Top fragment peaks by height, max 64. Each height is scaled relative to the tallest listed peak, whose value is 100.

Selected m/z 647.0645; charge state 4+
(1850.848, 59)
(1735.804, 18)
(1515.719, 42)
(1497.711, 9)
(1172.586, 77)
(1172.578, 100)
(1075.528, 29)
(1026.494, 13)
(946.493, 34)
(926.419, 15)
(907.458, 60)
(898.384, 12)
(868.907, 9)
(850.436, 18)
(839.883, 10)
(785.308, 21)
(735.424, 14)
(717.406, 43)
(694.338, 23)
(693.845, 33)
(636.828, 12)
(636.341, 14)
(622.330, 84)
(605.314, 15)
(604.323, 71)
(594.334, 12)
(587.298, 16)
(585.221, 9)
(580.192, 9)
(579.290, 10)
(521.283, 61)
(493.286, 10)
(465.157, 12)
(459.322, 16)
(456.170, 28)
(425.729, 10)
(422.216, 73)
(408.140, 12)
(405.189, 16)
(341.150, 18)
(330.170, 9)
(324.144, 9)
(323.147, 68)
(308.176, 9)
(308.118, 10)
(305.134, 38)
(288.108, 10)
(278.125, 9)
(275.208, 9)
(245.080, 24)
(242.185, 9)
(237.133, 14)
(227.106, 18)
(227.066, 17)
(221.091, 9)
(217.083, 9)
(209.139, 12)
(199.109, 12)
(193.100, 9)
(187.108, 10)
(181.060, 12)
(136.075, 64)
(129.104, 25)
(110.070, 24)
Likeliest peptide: NAHVVTIDGYEDVPENDEEALKK
Assignment confidence: 99%
Modified residues: none
Interpreted peaks:
275.208: y2
459.322: y4
717.406: y6
946.493: y8
1075.528: y9
1172.578: y10
693.845: y12^2
1515.719: y13
839.883: y14^2
1735.804: y15
1850.848: y16
323.147: b3
422.216: b4
521.283: b5
622.330: b6
735.424: b7
850.436: b8
425.729: b8^2
907.458: b9
1497.711: y13-H2O
305.134: b3-H2O
405.189: b4-NH3
604.323: b6-H2O
605.314: b6-NH3
868.907: b16-NH3^2
926.419: b17-NH3^2
493.286: a5
594.334: a6
209.139: internal HV-CO
221.091: internal GY
237.133: internal HV
242.185: internal LK
408.140: internal YED
456.170: internal PEND
110.070: H immonium
136.075: Y immonium

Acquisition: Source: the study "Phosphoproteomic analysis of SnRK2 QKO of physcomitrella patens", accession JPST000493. Experimental condition: organism: Physcomitrella patens. Protease for the digest: trypsin. Run on TripleTOF 5600.